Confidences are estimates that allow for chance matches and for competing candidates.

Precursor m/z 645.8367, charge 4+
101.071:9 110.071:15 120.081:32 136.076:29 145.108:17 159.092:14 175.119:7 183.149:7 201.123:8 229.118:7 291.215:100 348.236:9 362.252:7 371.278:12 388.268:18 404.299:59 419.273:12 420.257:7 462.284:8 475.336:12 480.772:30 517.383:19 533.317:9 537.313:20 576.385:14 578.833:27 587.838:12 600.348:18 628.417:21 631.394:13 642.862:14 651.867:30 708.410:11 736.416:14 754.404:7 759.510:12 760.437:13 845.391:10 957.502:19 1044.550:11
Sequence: [+144.1021]-QVLDLEDLVFTQGSHFMANK[+144.1021]
Chance of being right: 0.60
Next best: none
Neutral mass: 2579.318 Da
What each peak is: 101.071 = immonium Q; 110.071 = immonium H; 120.081 = immonium F; 145.108 = tag ion; 291.215 = y1; 600.348 = b4; 754.404 = y5; 957.502 = b7

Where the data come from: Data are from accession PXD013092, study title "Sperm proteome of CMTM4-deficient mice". The origin of the sample is Mus musculus. The sample: material: sperm; itraq mix: Cmtm4 knockout and wild type. Digestion: trypsin. Instrument: Q Exactive.